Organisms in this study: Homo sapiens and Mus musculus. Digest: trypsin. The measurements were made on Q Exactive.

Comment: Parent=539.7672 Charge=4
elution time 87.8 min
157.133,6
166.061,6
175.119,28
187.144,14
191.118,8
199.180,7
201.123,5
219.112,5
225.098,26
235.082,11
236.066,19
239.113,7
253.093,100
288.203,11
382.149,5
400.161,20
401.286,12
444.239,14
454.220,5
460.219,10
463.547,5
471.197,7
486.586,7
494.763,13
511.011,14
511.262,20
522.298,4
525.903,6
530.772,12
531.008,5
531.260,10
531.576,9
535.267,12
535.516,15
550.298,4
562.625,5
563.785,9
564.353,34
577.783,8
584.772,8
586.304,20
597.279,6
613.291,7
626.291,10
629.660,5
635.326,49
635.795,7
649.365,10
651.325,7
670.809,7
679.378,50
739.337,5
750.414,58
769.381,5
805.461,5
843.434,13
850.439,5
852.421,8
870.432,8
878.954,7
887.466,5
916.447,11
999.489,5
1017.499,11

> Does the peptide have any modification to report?
The answer is no.

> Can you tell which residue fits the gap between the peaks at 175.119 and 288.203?
The gap is 113.084, which matches leucine or isoleucine (L/I), residue mass 113.084.

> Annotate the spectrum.
175.12 = y1, 288.20 = y2, 401.29 = y3, 564.35 = y4, 679.38 = y5, 750.41 = y6, 887.47 = y7, 444.24 = y7²⁺, 494.76 = y8²⁺, 651.33 = y11²⁺, 486.59 = y12³⁺, 843.43 = y14²⁺, 562.63 = y14³⁺, 878.95 = y15²⁺, 586.30 = y15³⁺, 635.33 = y16³⁺, 511.01 = y17⁴⁺, 253.09 = b2, 400.16 = b3, 471.20 = b4, 584.77 = b10²⁺, 739.34 = b13²⁺, 531.58 = b14³⁺, 235.08 = b2-H2O, 382.15 = b3-H2O, 626.29 = b11-H2O²⁺, 225.10 = a2, 535.27 = precursor-H2O⁴⁺, 535.52 = precursor-NH3⁴⁺, 191.12 = internal-FA-CO, 219.11 = internal-FA, 239.11 = internal-TH, 511.26 = y17⁴⁺ isotope

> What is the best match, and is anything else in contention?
{"DHFALDRPSETHADYLLR": 0.99}